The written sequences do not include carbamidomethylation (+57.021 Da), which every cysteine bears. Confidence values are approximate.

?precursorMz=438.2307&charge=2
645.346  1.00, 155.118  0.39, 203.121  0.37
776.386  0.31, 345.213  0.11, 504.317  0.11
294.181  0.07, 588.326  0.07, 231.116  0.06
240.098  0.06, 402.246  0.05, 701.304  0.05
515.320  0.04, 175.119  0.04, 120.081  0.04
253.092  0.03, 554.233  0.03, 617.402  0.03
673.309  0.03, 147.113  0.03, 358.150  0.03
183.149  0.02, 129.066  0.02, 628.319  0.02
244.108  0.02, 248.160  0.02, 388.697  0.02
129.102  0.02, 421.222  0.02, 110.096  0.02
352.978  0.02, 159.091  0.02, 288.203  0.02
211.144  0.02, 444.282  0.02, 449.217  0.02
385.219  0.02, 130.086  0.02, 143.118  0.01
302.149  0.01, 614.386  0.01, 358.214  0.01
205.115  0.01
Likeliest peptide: VMGWNLR
Probability: 99%
Mods: none
Error: -1.7 ppm
Intensity explained: 61%
Bonds covered: 6 of 6
Observed mass: 874.447 Da
Residues whose order the peaks leave open: none
Identified fragments:
mz,ion
645.346,y5
203.121,a2
776.386,y6
588.326,y4
231.116,b2
402.246,y3
175.119,y1
358.150,GWN internal
628.319,y5-17
244.108,GW internal
388.697,y6(2+)
159.091,immonium W
288.203,y2
385.219,y3-17

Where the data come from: The sample originates from Homo sapiens. Fragmentation used: HCD.